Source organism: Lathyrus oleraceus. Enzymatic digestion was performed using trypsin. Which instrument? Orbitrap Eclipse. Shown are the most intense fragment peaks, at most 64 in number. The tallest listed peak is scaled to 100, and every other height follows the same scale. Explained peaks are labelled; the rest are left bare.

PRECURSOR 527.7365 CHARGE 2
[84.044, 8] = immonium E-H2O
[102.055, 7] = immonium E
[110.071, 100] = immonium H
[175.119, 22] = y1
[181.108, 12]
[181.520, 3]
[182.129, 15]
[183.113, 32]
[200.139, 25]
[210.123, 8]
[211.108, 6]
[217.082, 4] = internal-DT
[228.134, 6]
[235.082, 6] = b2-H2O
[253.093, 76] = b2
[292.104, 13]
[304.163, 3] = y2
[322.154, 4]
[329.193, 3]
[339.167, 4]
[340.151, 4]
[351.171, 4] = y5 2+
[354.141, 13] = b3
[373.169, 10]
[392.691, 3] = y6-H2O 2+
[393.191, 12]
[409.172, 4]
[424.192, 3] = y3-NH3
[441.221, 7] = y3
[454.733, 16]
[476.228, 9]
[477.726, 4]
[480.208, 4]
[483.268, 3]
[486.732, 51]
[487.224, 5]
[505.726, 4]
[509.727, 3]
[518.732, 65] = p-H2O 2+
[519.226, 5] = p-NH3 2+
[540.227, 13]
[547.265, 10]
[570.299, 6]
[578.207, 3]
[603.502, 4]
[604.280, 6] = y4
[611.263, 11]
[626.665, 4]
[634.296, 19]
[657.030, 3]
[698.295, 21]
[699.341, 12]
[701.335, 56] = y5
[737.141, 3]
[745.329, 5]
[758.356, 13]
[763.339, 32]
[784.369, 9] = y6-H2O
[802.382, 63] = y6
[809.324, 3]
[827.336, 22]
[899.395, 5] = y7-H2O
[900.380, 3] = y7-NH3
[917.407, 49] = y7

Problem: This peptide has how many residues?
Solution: It contains 8 residues.

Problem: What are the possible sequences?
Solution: HDTPYHER (confidence 0.99)

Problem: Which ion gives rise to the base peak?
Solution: What appears at m/z 110.071 is immonium H, namely the immonium ion of histidine.

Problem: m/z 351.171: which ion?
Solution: Assignment for m/z 351.171: y5 2+, i.e. the last 5 residues (PYHER), charge 2+.